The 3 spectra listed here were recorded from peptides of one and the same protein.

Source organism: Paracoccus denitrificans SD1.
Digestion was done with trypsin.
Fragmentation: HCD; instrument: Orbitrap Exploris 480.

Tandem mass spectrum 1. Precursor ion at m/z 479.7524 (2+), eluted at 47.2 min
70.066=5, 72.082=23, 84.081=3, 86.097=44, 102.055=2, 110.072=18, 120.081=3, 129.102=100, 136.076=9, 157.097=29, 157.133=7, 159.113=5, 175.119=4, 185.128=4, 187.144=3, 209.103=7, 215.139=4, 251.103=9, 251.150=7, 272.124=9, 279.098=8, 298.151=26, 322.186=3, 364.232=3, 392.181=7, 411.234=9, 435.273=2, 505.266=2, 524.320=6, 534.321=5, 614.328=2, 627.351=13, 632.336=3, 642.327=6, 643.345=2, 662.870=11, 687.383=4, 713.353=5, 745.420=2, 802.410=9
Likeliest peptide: GVDYIIHAA
Conf.: firm
What each peak is: {"immonium V": 72.08, "immonium L/I": 86.10, "immonium H": 110.07, "a2": 129.10, "immonium Y": 136.08, "b2": 157.10, "internal HA": 209.10, "internal DY-CO": 251.10, "internal IH": 251.15, "b3": 272.12, "internal DY": 279.10, "y3": 298.15, "internal IHA": 322.19, "internal IIH": 364.23, "internal DYI": 392.18, "y4": 411.23, "internal IIHA": 435.27, "internal DYII": 505.27, "y5": 524.32, "b6-H2O": 643.35, "y6": 687.38, "y7": 802.41}

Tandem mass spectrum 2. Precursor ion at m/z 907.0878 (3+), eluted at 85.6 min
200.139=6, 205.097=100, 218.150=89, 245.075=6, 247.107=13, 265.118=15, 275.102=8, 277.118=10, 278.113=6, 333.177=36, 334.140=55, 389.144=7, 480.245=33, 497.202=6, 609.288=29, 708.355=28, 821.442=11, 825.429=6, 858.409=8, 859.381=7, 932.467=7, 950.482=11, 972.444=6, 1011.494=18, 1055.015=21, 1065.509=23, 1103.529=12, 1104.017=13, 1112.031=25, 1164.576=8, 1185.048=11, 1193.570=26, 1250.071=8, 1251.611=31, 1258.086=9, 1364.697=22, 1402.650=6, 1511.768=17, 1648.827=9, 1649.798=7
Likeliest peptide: GFEYNSGTNTHFLSVDEIVEFN[Deamidated]AK
Conf.: firm
What each peak is: {"y2-H2O": 200.14, "b2": 205.10, "y2": 218.15, "internal DE": 245.08, "internal FE": 277.12, "internal YN": 278.11, "y3": 333.18, "b3": 334.14, "y4": 480.25, "b4": 497.20, "y5": 609.29, "y6": 708.36, "y7": 821.44, "y16²⁺": 932.47, "y8": 950.48, "y18²⁺": 1011.49, "y19²⁺": 1055.02, "y9": 1065.51, "y20²⁺": 1112.03, "y10": 1164.58, "b21-H2O²⁺": 1185.05, "y21²⁺": 1193.57, "y11": 1251.61, "y22²⁺": 1258.09, "y12": 1364.70, "y13": 1511.77, "y14": 1648.83}

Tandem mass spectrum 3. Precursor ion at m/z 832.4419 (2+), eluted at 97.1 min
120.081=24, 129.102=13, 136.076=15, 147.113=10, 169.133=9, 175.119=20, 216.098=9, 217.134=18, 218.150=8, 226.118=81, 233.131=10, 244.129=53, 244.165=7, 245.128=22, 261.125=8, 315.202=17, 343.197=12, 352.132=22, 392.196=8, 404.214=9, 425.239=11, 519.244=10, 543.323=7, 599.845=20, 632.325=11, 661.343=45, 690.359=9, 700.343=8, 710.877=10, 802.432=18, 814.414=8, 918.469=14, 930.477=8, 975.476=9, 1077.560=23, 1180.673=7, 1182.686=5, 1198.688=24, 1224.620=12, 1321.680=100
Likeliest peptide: GSVVPFFQGLIDQ[Deamidated]GAK
Conf.: good
What each peak is: {"immonium F": 120.08, "y1-H2O": 129.10, "y1": 147.11, "internal PF-CO": 217.13, "y2": 218.15, "b3-H2O": 226.12, "b3": 244.13, "internal PF": 245.13, "a4": 315.20, "b4": 343.20, "internal PFF": 392.20, "y4": 404.21, "y5": 519.24, "y6": 632.33, "y12²⁺": 661.34, "internal PFFQGL": 690.36, "y13²⁺": 710.88, "y8": 802.43, "y10": 1077.56, "y11": 1224.62, "y12": 1321.68}

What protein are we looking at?
Polysaccharide biosynthesis protein CapD (Pden_0093, A1AY66).

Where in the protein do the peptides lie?
GVDYIIHAA (74-82), GSVVPFFQGLIDQGAK (173-188), GFEYNSGTNTHFLSVDEIVEFNAK (307-330).

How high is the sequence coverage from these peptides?
Of the 333 residues in the protein, the peptides cover 49, or 15%.